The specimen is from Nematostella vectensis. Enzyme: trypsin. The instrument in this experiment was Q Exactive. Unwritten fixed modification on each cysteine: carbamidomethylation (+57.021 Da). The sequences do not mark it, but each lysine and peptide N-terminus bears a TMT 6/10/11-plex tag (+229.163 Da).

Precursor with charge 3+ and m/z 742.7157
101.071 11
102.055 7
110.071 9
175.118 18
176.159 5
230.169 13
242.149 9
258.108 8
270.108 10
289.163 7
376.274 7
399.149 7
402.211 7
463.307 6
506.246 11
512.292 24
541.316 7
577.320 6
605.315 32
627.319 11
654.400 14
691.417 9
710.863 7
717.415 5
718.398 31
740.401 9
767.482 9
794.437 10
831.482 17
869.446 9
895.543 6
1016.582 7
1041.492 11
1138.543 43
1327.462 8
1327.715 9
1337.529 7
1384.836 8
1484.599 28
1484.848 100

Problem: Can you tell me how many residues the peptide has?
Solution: 17 residues long.

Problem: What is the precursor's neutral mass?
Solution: That works out to 2225.125 Da: (m/z − 1.00728) × 3.

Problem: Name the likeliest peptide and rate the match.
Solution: EM(+15.99)VLLQEPGDEIDSHLR (99%)

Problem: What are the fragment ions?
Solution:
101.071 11 imm(Q)
102.055 7 imm(E)
110.071 9 imm(H)
175.118 18 y_1
176.159 5 ?
230.169 13 whole tag
242.149 9 internal LQ
258.108 8 internal QE
270.108 10 internal PGD
289.163 7 ?
376.274 7 ?
399.149 7 internal EPGD
402.211 7 ?
463.307 6 ?
506.246 11 b_2
512.292 24 y_4
541.316 7 b_3-CH4SO
577.320 6 a_3
605.315 32 b_3
627.319 11 y_5
654.400 14 b_4-CH4SO
691.417 9 ?
710.863 7 ?
717.415 5 ?
718.398 31 b_4
740.401 9 y_6
767.482 9 b_5-CH4SO
794.437 10 ?
831.482 17 b_5
869.446 9 y_7
895.543 6 b_6-CH4SO
1016.582 7 ?
1041.492 11 y_9
1138.543 43 y_10
1327.462 8 ?
1327.715 9 ?
1337.529 7 ?
1384.836 8 ?
1484.599 28 ?
1484.848 100 ?

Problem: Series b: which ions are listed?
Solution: b2, b3, b4 and b5.

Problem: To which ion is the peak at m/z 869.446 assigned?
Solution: What appears at m/z 869.446 is y_7, namely the last 7 residues (EIDSHLR), charge 1+.

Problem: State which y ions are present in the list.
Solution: y1, y4, y5, y6, y7, y9 and y10.